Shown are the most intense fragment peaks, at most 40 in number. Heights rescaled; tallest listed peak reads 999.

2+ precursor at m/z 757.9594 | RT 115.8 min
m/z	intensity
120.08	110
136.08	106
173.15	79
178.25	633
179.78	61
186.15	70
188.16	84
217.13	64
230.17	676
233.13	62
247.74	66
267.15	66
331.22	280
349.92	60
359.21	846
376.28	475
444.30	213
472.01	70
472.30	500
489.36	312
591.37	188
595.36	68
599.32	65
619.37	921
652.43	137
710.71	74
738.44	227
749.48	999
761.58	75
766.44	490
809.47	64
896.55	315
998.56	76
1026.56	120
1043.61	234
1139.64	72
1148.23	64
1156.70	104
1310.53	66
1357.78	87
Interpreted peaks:
F immonium	120.08
Y immonium	136.08
cleaved tag	230.17
a(1)	331.22
b(1)	359.21
y(1)	376.28
a(2)	444.30
b(2)	472.30
y(2)	489.36
a(3)	591.37
b(3)	619.37
y(3)	652.43
a(4)	738.44
y(4)	749.48
b(4)	766.44
y(5)	896.55
a(6)	998.56
b(6)	1026.56
y(6)	1043.61
b(7)	1139.64
y(7)	1156.70
Top hit: [TMT6plex]-EIFFPYLK[TMT6plex], very strong
Modifications: a TMT 6/10/11-plex tag on the N-terminus and a TMT 6/10/11-plex tag on K8
Theoretical neutral mass: 1513.8950 Da
Precursor error: +6.1 ppm
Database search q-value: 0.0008
Source protein: Uroporphyrinogen-III decarboxylase-like protein (Dhaf_1138, B8FZX4)
Position in protein: 169-176
Organism: Desulfitobacterium hafniense
Order not fixed by the main ion series: none

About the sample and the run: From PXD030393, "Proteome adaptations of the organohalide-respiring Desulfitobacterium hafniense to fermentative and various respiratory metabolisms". Sample species: Desulfitobacterium hafniense DCB-2. Enzyme used for proteolysis: trypsin. Data were collected with HCD fragmentation on Orbitrap Fusion Lumos.